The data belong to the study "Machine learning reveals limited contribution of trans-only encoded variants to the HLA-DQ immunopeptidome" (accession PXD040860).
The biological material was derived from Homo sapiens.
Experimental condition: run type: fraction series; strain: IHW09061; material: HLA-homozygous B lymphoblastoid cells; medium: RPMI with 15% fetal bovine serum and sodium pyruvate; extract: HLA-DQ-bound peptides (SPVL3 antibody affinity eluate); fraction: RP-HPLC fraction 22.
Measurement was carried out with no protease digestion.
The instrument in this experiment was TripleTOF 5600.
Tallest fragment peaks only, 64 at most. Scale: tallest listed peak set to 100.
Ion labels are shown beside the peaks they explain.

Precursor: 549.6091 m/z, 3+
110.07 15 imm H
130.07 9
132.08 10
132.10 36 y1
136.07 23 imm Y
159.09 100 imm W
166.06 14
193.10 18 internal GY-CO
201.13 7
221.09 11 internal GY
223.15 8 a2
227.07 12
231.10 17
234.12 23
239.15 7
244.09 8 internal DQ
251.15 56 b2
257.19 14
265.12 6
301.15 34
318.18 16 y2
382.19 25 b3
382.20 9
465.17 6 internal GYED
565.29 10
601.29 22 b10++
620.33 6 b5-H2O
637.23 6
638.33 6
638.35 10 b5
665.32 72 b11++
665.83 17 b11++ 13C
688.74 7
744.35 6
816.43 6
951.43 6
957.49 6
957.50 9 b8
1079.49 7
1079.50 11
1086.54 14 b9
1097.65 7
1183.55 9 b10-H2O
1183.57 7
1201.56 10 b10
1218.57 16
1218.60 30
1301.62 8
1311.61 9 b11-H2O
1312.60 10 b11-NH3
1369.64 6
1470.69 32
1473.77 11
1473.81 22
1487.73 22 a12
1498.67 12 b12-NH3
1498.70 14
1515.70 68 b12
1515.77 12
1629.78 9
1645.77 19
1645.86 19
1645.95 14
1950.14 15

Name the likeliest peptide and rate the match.
IHMKQVGYEDQWL [near certain]

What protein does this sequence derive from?
Multifunctional procollagen lysine hydroxylase and glycosyltransferase LH3 (PLOD3, O60568), residues 612 to 624.

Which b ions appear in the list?
b2, b3, b5, b8, b9, b10, b11 and b12.